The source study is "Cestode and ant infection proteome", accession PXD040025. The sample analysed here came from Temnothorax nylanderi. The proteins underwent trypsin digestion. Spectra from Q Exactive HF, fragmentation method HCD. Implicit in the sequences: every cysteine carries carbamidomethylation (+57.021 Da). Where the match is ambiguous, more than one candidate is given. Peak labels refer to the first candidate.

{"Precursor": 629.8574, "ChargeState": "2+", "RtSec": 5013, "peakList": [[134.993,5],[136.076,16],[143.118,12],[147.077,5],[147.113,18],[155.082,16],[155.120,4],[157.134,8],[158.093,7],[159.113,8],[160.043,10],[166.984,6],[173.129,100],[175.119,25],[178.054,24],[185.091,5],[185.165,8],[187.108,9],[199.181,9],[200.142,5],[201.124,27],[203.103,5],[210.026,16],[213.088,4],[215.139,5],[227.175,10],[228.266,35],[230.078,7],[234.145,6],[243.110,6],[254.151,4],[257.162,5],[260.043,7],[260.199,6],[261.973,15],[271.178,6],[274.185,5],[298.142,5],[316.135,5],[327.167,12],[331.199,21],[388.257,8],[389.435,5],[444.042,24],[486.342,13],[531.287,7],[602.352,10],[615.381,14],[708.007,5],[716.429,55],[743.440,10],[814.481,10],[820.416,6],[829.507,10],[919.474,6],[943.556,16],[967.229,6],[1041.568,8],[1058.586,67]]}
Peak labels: y1 +R (175.119), y2 +V (274.185), y4 +VL (486.342), y5 +E (615.381), y6 +T (716.429), y7 +L (829.507), y8 +N (943.556), y9 +D (1058.586), b2 +TV (201.124), y1-NH3 (158.093), y2-NH3 (257.162), y9-NH3 (1041.568), b3-H2O (298.142), a2 (173.129), internal LT (215.139), internal DN (230.078)
First choice: TVDNLTEVLVR (99%)
Calculated monoisotopic mass: 1257.6929 Da; Explained intensity: 47%; Backbone bonds with an ion: 8 of 10; Observed mass: 1257.700 Da; Order not fixed by the main ion series: T1-V2, V8-L9